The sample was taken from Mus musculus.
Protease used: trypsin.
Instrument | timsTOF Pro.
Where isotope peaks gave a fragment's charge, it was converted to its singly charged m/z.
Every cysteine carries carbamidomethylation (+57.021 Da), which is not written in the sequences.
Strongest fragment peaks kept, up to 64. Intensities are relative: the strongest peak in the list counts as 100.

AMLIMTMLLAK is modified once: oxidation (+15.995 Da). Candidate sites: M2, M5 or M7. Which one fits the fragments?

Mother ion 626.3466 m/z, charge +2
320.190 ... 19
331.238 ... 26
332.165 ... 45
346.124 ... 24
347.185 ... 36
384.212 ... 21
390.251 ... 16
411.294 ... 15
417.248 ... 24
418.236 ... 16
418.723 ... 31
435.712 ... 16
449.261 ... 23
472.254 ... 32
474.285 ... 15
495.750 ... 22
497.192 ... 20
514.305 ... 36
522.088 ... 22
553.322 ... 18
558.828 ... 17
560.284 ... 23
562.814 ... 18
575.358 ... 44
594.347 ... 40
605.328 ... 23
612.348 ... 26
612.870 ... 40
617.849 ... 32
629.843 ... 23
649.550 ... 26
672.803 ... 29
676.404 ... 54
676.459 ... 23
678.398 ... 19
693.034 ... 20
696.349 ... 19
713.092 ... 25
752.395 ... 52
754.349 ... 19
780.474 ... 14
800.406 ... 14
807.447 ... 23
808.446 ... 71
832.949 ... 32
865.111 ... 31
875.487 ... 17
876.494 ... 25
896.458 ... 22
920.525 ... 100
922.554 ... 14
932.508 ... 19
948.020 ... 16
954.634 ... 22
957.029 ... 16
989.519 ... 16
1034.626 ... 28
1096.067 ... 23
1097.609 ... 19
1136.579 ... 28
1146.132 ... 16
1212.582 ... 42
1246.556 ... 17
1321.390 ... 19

Take b3 at 332.165, y7 at 807.447 and y8 at 920.525: this evidence fits M2 and not M5. Looking at b3 at 332.165, y6 at 676.404 and y8 at 920.525, the match is with M2, not with M7. Localized to M2: AM[Oxidation]LIMTMLLAK.

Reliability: 0.99
Identified fragments: 331.238 -> y3 | 332.165 -> b3 | 575.358 -> y5 | 594.347 -> precursor-CH4SO++ | 676.404 -> y6 | 807.447 -> y7 | 920.525 -> y8